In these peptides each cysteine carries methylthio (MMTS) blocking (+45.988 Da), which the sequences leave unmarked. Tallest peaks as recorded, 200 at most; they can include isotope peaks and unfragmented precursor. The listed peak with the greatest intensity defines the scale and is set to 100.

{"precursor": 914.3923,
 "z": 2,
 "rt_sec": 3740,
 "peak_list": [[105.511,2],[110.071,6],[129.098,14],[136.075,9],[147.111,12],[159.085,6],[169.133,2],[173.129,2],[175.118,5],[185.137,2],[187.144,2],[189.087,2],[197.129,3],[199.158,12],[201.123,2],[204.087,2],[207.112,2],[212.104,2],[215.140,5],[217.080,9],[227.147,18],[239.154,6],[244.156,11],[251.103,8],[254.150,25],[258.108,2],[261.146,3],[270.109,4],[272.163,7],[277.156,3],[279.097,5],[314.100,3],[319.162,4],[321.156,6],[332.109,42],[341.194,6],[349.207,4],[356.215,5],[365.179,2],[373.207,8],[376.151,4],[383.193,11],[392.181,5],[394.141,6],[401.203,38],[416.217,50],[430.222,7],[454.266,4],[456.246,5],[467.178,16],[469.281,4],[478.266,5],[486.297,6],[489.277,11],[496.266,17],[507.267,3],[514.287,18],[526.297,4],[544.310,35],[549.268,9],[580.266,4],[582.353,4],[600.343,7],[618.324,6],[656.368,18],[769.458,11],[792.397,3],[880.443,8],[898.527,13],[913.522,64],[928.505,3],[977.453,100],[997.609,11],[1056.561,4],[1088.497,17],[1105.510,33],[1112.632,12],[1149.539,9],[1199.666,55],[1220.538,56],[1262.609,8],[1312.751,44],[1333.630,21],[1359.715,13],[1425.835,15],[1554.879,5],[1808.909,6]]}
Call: TDDYLDQPCLESINR
Confidence in the match: 0.90
Other possibilities: none found
Mods: only the fixed ones
Formula: C75H118N20O29S2
Cleavages seen: 9 of 14
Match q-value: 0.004
Measured neutral mass: 1826.770 Da
Order not fixed by the main ion series: T1-D2, P8-L10, S12-N14
Peak identities:
136.075	Imm-Y
175.118	y1
189.087	a2
217.080	b2
314.100	b3-H2O
332.109	b3
392.181	internal DYL
489.277	y4
618.324	y5
977.453	y8
1105.510	y9
1220.538	y10
1333.630	y11
Probably mixed in: GTIEILSDVQLIKPGDK, charge 2, m/z 913.52; its peaks: y1 147.111, y3 319.162, b4 401.203, b5 514.287, y5 544.310, y9 997.609, b10 1056.561, y10 1112.632, y11 1199.666, y12 1312.751, y13 1425.835, y14 1554.879

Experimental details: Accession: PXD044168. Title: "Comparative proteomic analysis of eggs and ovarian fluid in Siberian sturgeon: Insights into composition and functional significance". Sample organism: Acipenser baerii. The proteins had been digested by trypsin. MS/MS acquired on Orbitrap Exploris 480.